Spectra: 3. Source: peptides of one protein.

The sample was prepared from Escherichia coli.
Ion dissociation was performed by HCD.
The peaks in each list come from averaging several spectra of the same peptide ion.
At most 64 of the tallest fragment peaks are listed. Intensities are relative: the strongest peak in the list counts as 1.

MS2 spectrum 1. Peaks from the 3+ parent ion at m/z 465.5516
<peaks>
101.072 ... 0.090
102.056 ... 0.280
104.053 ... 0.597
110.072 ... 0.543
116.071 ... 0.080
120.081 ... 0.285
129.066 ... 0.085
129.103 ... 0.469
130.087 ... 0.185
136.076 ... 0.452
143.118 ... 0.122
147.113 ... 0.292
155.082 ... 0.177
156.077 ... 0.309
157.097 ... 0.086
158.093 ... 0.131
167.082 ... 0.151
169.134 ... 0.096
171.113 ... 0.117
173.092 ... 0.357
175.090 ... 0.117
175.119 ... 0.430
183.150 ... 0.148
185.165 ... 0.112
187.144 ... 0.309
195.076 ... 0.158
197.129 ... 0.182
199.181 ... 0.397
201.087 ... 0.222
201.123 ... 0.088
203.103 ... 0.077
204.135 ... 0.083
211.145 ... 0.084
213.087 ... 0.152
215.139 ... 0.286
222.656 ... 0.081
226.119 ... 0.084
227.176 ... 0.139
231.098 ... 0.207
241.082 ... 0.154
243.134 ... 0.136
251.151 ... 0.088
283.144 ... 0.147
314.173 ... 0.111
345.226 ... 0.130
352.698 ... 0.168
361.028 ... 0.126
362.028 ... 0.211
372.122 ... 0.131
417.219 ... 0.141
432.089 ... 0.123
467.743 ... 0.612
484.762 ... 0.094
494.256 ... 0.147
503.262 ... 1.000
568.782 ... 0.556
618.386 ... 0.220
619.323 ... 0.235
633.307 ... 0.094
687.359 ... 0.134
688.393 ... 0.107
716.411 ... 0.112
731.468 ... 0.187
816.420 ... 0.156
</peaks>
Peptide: EEMATEMERLR
Est. probability: 99%
Ion assignments:
<peaks>
101.072 ... 0.090 (unassigned)
102.056 ... 0.280 (a1)
104.053 ... 0.597 (M immonium)
110.072 ... 0.543 (unassigned)
116.071 ... 0.080 (unassigned)
120.081 ... 0.285 (unassigned)
129.066 ... 0.085 (unassigned)
129.103 ... 0.469 (unassigned)
130.087 ... 0.185 (unassigned)
136.076 ... 0.452 (unassigned)
143.118 ... 0.122 (unassigned)
147.113 ... 0.292 (unassigned)
155.082 ... 0.177 (unassigned)
156.077 ... 0.309 (unassigned)
157.097 ... 0.086 (unassigned)
158.093 ... 0.131 (y1-NH3)
167.082 ... 0.151 (unassigned)
169.134 ... 0.096 (unassigned)
171.113 ... 0.117 (unassigned)
173.092 ... 0.357 (unassigned)
175.090 ... 0.117 (unassigned)
175.119 ... 0.430 (y1)
183.150 ... 0.148 (unassigned)
185.165 ... 0.112 (unassigned)
187.144 ... 0.309 (unassigned)
195.076 ... 0.158 (unassigned)
197.129 ... 0.182 (unassigned)
199.181 ... 0.397 (unassigned)
201.087 ... 0.222 (unassigned)
201.123 ... 0.088 (unassigned)
203.103 ... 0.077 (unassigned)
204.135 ... 0.083 (unassigned)
211.145 ... 0.084 (unassigned)
213.087 ... 0.152 (unassigned)
215.139 ... 0.286 (unassigned)
222.656 ... 0.081 (y3 2+)
226.119 ... 0.084 (unassigned)
227.176 ... 0.139 (unassigned)
231.098 ... 0.207 (a2)
241.082 ... 0.154 (b2-H2O)
243.134 ... 0.136 (unassigned)
251.151 ... 0.088 (unassigned)
283.144 ... 0.147 (unassigned)
314.173 ... 0.111 (unassigned)
345.226 ... 0.130 (unassigned)
352.698 ... 0.168 (y5 2+)
361.028 ... 0.126 (unassigned)
362.028 ... 0.211 (unassigned)
372.122 ... 0.131 (b3-H2O)
417.219 ... 0.141 (y6 2+)
432.089 ... 0.123 (unassigned)
467.743 ... 0.612 (y7 2+)
484.762 ... 0.094 (unassigned)
494.256 ... 0.147 (y8-H2O 2+)
503.262 ... 1.000 (y8 2+)
568.782 ... 0.556 (y9 2+)
618.386 ... 0.220 (unassigned)
619.323 ... 0.235 (unassigned)
633.307 ... 0.094 (y10 2+)
687.359 ... 0.134 (y5-NH3)
688.393 ... 0.107 (unassigned)
716.411 ... 0.112 (unassigned)
731.468 ... 0.187 (unassigned)
816.420 ... 0.156 (unassigned)
</peaks>

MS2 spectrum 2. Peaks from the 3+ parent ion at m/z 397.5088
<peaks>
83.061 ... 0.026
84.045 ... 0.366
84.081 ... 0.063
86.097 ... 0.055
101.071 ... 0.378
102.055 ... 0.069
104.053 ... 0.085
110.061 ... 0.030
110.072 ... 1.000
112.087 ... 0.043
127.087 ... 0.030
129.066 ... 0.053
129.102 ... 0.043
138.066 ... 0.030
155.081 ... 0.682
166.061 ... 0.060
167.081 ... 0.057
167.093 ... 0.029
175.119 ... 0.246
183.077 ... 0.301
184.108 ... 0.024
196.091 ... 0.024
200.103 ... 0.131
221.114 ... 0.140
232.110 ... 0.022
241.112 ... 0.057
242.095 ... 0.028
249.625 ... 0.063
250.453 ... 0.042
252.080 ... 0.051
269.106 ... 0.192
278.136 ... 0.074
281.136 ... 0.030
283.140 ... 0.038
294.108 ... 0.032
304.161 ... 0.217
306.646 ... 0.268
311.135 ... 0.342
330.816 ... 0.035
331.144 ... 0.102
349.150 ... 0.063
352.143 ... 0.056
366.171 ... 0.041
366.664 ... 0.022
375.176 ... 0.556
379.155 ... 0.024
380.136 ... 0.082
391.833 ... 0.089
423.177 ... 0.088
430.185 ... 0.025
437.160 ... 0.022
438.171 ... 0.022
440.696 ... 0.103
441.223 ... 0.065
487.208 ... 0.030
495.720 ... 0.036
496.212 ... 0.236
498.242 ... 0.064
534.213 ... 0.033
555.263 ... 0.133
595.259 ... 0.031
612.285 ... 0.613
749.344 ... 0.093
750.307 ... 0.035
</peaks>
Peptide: E(-18.01)AQMHGGGHER
Est. probability: 99%
Ion assignments:
<peaks>
83.061 ... 0.026 (unassigned)
84.045 ... 0.366 (a1)
84.081 ... 0.063 (unassigned)
86.097 ... 0.055 (unassigned)
101.071 ... 0.378 (Q immonium)
102.055 ... 0.069 (E immonium)
104.053 ... 0.085 (M immonium)
110.061 ... 0.030 (unassigned)
110.072 ... 1.000 (H immonium)
112.087 ... 0.043 (R-NH3 immonium)
127.087 ... 0.030 (unassigned)
129.066 ... 0.053 (unassigned)
129.102 ... 0.043 (unassigned)
138.066 ... 0.030 (unassigned)
155.081 ... 0.682 (a2)
166.061 ... 0.060 (unassigned)
167.081 ... 0.057 (unassigned)
167.093 ... 0.029 (unassigned)
175.119 ... 0.246 (y1)
183.077 ... 0.301 (b2)
184.108 ... 0.024 (unassigned)
196.091 ... 0.024 (unassigned)
200.103 ... 0.131 (int(AQ))
221.114 ... 0.140 (y3 2+)
232.110 ... 0.022 (unassigned)
241.112 ... 0.057 (y4-NH3 2+)
242.095 ... 0.028 (unassigned)
249.625 ... 0.063 (y4 2+)
250.453 ... 0.042 (unassigned)
252.080 ... 0.051 (unassigned)
269.106 ... 0.192 (int(MH))
278.136 ... 0.074 (y5 2+)
281.136 ... 0.030 (unassigned)
283.140 ... 0.038 (a3)
294.108 ... 0.032 (b3-NH3)
304.161 ... 0.217 (y2)
306.646 ... 0.268 (y6 2+)
311.135 ... 0.342 (b3)
330.816 ... 0.035 (unassigned)
331.144 ... 0.102 (int(AQM))
349.150 ... 0.063 (unassigned)
352.143 ... 0.056 (unassigned)
366.171 ... 0.041 (y7-H2O 2+)
366.664 ... 0.022 (y7-NH3 2+)
375.176 ... 0.556 (y7 2+)
379.155 ... 0.024 (unassigned)
380.136 ... 0.082 (unassigned)
391.833 ... 0.089 (precursor-NH3 3+)
423.177 ... 0.088 (unassigned)
430.185 ... 0.025 (unassigned)
437.160 ... 0.022 (unassigned)
438.171 ... 0.022 (unassigned)
440.696 ... 0.103 (y8 2+)
441.223 ... 0.065 (y3)
487.208 ... 0.030 (unassigned)
495.720 ... 0.036 (y9-H2O 2+)
496.212 ... 0.236 (y9-NH3 2+)
498.242 ... 0.064 (y4)
534.213 ... 0.033 (unassigned)
555.263 ... 0.133 (y5)
595.259 ... 0.031 (y6-NH3)
612.285 ... 0.613 (y6)
749.344 ... 0.093 (y7)
750.307 ... 0.035 (unassigned)
</peaks>

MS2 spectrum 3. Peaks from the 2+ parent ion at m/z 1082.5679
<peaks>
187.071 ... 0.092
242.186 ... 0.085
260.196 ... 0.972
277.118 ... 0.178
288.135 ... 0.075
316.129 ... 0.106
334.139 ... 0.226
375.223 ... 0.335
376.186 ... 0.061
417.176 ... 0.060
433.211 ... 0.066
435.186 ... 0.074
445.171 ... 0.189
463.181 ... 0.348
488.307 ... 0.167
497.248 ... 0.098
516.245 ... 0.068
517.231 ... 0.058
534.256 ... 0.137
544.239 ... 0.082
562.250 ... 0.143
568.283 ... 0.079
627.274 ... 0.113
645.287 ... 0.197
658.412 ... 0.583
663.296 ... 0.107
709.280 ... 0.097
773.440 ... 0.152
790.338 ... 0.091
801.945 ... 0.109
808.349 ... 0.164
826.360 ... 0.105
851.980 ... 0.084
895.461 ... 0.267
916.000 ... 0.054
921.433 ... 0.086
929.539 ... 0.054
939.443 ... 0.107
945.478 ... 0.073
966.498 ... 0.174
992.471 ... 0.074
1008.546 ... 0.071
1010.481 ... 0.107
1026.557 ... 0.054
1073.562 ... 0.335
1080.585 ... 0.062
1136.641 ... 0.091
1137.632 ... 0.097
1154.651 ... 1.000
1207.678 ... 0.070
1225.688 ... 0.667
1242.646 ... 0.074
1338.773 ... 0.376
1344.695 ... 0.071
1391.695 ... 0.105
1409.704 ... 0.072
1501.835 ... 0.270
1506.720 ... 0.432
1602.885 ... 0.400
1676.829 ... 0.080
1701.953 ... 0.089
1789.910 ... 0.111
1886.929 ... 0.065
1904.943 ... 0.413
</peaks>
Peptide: EGFEVTYLAPQRN(+0.98)GIIDLK
Est. probability: 99%
Ion assignments:
<peaks>
187.071 ... 0.092 (b2)
242.186 ... 0.085 (y2-H2O)
260.196 ... 0.972 (y2)
277.118 ... 0.178 (int(FE))
288.135 ... 0.075 (unassigned)
316.129 ... 0.106 (b3-H2O)
334.139 ... 0.226 (b3)
375.223 ... 0.335 (y3)
376.186 ... 0.061 (int(FEV))
417.176 ... 0.060 (unassigned)
433.211 ... 0.066 (int(GFEV))
435.186 ... 0.074 (a4)
445.171 ... 0.189 (b4-H2O)
463.181 ... 0.348 (b4)
488.307 ... 0.167 (y4)
497.248 ... 0.098 (int(PQRN(+0.98)))
516.245 ... 0.068 (unassigned)
517.231 ... 0.058 (unassigned)
534.256 ... 0.137 (a5)
544.239 ... 0.082 (b5-H2O)
562.250 ... 0.143 (b5)
568.283 ... 0.079 (unassigned)
627.274 ... 0.113 (unassigned)
645.287 ... 0.197 (b6-H2O)
658.412 ... 0.583 (y6)
663.296 ... 0.107 (b6)
709.280 ... 0.097 (unassigned)
773.440 ... 0.152 (y7)
790.338 ... 0.091 (unassigned)
801.945 ... 0.109 (y14 2+)
808.349 ... 0.164 (b7-H2O)
826.360 ... 0.105 (b7)
851.980 ... 0.084 (unassigned)
895.461 ... 0.267 (b16 2+)
916.000 ... 0.054 (y16 2+)
921.433 ... 0.086 (b8-H2O)
929.539 ... 0.054 (y8)
939.443 ... 0.107 (b8)
945.478 ... 0.073 (unassigned)
966.498 ... 0.174 (unassigned)
992.471 ... 0.074 (b9-H2O)
1008.546 ... 0.071 (unassigned)
1010.481 ... 0.107 (b9)
1026.557 ... 0.054 (unassigned)
1073.562 ... 0.335 (precursor-H2O 2+)
1080.585 ... 0.062 (unassigned)
1136.641 ... 0.091 (y10-H2O)
1137.632 ... 0.097 (y10-NH3)
1154.651 ... 1.000 (y10)
1207.678 ... 0.070 (y11-H2O)
1225.688 ... 0.667 (y11)
1242.646 ... 0.074 (unassigned)
1338.773 ... 0.376 (y12)
1344.695 ... 0.071 (unassigned)
1391.695 ... 0.105 (b12)
1409.704 ... 0.072 (unassigned)
1501.835 ... 0.270 (y13)
1506.720 ... 0.432 (b13)
1602.885 ... 0.400 (y14)
1676.829 ... 0.080 (b15)
1701.953 ... 0.089 (y15)
1789.910 ... 0.111 (b16)
1886.929 ... 0.065 (b17-H2O)
1904.943 ... 0.413 (b17)
</peaks>

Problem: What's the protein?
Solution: Cysteine desulfurase IscS (iscS, P0A6B7).

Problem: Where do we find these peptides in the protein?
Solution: EGFEVTYLAPQRNGIIDLK (117-135), EAQMHGGGHER (227-237), EEMATEMERLR (261-271).

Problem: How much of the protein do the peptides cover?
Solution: Residue count: 41 covered of 404 total (10%).